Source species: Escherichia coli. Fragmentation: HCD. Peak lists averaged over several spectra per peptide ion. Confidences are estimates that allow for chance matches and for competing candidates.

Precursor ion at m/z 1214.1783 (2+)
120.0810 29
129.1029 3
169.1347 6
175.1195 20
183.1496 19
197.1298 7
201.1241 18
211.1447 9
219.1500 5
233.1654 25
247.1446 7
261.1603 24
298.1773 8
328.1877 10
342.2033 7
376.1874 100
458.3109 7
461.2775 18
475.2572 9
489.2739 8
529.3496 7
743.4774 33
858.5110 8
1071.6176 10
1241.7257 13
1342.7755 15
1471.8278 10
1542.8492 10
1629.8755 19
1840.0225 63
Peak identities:
b3: 376.19
y18: 1840.02
y7: 743.48
imm. F: 120.08
a2: 233.17
b2: 261.16
y1: 175.12
y16: 1629.88
internal PI-CO: 183.15
a4: 461.28
internal IS: 201.12
y13: 1342.78
y12: 1241.73
y15: 1542.85
y14: 1471.83
y10: 1071.62
internal DIV: 328.19
internal PI: 211.14
y8: 858.51
internal PIS: 298.18
b4: 489.27
internal LDI: 342.20
internal VP: 197.13
y5: 529.35
y4: 458.31
internal VP-CO: 169.13
Best hit: FLDIVPISAETGLNVDTIAAIVR [confident, 99%]
Modifications: none; Matched intensity: 95%; Cleavages seen: 15 of 22; Taxon: Escherichia coli